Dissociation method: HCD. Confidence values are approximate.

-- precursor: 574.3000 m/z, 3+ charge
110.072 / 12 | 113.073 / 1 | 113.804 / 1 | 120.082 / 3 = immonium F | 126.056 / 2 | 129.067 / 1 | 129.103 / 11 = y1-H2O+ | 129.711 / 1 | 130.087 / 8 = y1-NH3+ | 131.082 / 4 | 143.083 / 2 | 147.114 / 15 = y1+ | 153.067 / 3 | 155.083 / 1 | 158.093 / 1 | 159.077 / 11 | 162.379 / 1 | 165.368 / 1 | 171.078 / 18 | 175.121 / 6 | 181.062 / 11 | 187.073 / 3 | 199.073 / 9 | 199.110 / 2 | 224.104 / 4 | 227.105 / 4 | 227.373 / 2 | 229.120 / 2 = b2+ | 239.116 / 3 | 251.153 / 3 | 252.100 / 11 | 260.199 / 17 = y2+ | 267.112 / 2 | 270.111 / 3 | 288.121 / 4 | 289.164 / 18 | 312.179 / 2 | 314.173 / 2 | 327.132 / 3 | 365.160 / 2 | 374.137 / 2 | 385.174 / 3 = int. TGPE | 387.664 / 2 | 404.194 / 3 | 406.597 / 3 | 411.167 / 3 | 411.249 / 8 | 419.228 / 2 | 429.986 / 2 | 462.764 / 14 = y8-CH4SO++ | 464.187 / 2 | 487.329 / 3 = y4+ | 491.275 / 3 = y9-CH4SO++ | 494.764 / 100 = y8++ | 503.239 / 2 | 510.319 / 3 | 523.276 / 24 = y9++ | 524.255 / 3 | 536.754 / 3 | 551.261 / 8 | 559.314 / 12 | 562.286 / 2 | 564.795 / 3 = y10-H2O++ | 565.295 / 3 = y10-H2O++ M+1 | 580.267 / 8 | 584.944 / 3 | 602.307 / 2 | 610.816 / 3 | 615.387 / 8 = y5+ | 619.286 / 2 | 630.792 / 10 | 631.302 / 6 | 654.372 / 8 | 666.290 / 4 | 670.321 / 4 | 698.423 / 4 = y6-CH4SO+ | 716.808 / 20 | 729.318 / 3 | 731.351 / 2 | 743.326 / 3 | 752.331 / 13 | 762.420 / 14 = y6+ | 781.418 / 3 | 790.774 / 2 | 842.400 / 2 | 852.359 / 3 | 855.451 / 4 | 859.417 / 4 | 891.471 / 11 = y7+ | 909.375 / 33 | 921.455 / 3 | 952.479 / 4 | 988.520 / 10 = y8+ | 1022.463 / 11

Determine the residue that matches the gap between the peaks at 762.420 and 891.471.
The observed gap, 129.051, agrees with the residue mass of glutamate (E), 129.043.

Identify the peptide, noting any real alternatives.
VEAFKTGPEM[+15.9949]QNILK (confidence 90%)

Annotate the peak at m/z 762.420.
What appears at m/z 762.420 is y6+, namely the last 6 residues (MQNILK), charge 1+.

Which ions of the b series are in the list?
b2.

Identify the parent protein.
Multiple inositol polyphosphate phosphatase 1 (MINPP1, Q9UNW1), residues 249 to 263.